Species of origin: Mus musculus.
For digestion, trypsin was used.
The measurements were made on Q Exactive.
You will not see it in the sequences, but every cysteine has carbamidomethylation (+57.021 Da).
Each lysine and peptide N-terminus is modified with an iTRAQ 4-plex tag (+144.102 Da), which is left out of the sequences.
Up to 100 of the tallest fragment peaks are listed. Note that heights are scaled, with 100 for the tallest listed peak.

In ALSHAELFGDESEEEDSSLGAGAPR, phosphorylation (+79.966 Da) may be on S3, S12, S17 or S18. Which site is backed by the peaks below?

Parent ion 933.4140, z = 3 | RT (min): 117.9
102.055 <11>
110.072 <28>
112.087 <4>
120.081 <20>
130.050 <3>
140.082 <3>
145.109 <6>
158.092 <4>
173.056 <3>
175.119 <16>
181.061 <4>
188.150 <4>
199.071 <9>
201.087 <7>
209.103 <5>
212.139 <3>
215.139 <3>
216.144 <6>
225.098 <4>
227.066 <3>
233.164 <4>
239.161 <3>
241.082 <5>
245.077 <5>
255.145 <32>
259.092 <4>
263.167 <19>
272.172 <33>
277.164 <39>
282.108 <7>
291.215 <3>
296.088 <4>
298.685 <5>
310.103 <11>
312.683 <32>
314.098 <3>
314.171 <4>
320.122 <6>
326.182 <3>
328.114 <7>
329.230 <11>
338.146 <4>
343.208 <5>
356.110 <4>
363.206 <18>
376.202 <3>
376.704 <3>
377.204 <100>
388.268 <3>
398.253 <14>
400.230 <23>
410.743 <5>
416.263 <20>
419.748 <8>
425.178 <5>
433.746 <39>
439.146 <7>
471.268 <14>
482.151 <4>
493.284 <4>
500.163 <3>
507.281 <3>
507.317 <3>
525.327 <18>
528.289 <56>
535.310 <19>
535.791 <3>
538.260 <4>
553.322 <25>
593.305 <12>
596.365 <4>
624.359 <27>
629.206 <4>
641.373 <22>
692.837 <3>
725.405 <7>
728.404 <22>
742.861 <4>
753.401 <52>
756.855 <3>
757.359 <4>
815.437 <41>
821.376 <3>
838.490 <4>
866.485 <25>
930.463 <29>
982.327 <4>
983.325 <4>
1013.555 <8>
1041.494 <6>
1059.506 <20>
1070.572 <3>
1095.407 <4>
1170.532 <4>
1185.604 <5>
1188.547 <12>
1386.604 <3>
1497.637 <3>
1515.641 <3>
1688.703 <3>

The fragment evidence, y9 at 815.437, y10 at 930.463 and y11 at 1059.506, agrees with S12 but not with S17. The site that agrees with y8 at 728.404, y9 at 815.437 and y10 at 930.463 is S12 and not S18. On the basis of b4(2+) at 277.164, b6(2+) at 377.204 and b6 at 753.401, the site that fits is S12, not S3. The modification sits at S12, so the peptide is ALSHAELFGDES(+79.97)EEEDSSLGAGAPR.

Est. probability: 0.99
Peak assignments: 102.06: imm(E), 110.07: imm(H), 112.09: imm(R-NH3), 120.08: imm(F), 145.11: cleaved tag, 158.09: y1-NH3, 173.06: int GD, 175.12: y1, 188.15: a1, 201.09: int AE, 209.10: int HA, 216.14: b1, 225.10: int SH, 227.07: int DE-H2O, 241.08: int EE-H2O, 245.08: int DE, 255.15: y2-NH3, 259.09: int EE, 272.17: y2, 277.16: b4(2+), 312.68: b5(2+), 314.17: int AEL, 320.12: int FGD, 326.18: y3-NH3, 329.23: b2, 338.15: int HAE, 343.21: y3, 377.20: b6(2+), 388.27: a3, 398.25: b3-H2O, 400.23: y4, 416.26: b3, 425.18: int SHAE, 433.75: b7(2+), 471.27: y5, 507.28: b8(2+), 525.33: a4, 528.29: y6, 535.31: b4-H2O, 535.79: b9(2+), 553.32: b4, 593.31: b10(2+), 596.37: a5, 624.36: b5, 641.37: y7, 725.41: a6, 728.40: y8, 753.40: b6, 756.86: b13-H3PO4(2+), 757.36: b13-H3PO4(2+) M+1, 815.44: y9, 821.38: b14-H3PO4(2+), 838.49: a7, 866.49: b7, 930.46: y10, 1013.56: b8, 1041.49: y11-H2O, 1059.51: y11, 1070.57: b9, 1170.53: y12-H2O, 1185.60: b10, 1188.55: y12, 1386.60: y14-H3PO4